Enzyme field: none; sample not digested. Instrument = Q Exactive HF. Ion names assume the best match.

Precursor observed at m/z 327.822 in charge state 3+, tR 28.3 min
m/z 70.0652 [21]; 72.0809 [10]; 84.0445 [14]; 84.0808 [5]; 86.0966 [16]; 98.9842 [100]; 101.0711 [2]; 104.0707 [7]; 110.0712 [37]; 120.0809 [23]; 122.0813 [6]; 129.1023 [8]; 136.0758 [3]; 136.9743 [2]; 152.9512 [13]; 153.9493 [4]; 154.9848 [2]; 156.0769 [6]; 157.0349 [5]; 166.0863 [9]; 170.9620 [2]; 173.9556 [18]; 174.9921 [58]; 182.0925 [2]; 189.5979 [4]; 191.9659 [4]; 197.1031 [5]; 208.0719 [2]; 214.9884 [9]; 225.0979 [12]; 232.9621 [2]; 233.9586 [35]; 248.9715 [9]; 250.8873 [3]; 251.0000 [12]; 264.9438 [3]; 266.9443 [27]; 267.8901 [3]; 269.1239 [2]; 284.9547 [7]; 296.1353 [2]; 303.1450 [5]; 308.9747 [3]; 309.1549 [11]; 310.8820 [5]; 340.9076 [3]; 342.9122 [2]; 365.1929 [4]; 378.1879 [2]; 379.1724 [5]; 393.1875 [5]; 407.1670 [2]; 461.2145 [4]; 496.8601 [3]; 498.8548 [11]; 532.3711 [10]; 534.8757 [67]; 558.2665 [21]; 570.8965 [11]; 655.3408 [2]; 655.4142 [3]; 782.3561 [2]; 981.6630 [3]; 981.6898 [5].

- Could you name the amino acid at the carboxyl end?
  Phenylalanine, written F.

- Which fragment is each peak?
  166.0863  y1 +F
303.1450  y2 +H
461.2145  y4 +SA
558.2665  y5 +P
782.3561  y7 +SH
182.0925  b2-18
269.1239  b3-18
407.1670  b4-17
101.0711  a1
70.0652  imm. P
84.0445  imm. Q-17
110.0712  imm. H
120.0809  imm. F

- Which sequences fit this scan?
  QASHPSAHF, probability 0.99

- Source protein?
  Dr1-associated corepressor (DRAP1, Q14919, Homo sapiens), residues 161 to 169.

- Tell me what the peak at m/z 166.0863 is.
  m/z 166.0863 is labelled y1, which refers to the last residue (F), charge 1+.